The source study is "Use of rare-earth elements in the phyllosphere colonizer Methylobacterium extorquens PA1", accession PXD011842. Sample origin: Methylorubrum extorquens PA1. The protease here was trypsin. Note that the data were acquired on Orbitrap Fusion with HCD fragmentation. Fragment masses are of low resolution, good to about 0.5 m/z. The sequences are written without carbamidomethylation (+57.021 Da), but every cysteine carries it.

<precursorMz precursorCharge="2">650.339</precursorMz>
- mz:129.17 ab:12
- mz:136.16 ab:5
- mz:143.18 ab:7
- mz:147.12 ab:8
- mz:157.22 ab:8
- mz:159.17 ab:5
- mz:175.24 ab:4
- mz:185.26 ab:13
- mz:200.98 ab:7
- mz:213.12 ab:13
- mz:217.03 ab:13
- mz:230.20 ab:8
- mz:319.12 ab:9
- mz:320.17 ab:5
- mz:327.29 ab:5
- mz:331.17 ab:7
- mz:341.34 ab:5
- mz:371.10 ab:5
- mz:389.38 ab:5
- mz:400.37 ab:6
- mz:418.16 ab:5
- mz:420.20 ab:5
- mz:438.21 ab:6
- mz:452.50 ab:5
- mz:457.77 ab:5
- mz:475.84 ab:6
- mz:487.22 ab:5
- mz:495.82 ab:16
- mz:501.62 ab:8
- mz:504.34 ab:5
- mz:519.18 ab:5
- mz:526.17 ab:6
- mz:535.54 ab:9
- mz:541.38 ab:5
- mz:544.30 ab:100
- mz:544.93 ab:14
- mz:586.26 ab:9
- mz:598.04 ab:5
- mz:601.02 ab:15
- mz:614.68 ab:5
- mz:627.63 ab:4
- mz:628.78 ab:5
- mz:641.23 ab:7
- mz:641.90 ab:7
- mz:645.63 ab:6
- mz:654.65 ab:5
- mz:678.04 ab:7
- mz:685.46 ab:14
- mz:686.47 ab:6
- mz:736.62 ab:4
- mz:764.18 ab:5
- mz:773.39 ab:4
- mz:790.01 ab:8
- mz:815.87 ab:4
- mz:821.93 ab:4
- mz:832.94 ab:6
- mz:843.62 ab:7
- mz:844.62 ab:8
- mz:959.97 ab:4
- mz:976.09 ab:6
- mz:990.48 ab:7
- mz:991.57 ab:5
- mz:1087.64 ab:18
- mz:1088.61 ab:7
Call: VLPFSDHDTLR
Match confidence: very strong
Modified residues: none
Molecular formula: C58H90N16O18
Calculated monoisotopic mass: 1298.6619 Da
Matched intensity: 41%
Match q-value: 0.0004
Protein match: UDP-N-acetylmuramoyl-L-alanyl-D-glutamate--2,6-diaminopimelate ligase (murE, A0AAX3WGY6)
Protein's organism: Methylorubrum extorquens
Fragment matches: {"b5 or y9^2+": 544.30, "y9": 1087.64, "y8^2+": 495.82, "y10^2+": 601.02, "b2": 213.12, "a2": 185.26, "y9-18^2+": 535.54, "y1-18": 157.22, "y9 isotope": 1088.61, "y8": 990.48, "y3": 389.38, "y8 isotope": 991.57, "y4": 504.34, "y1": 175.24}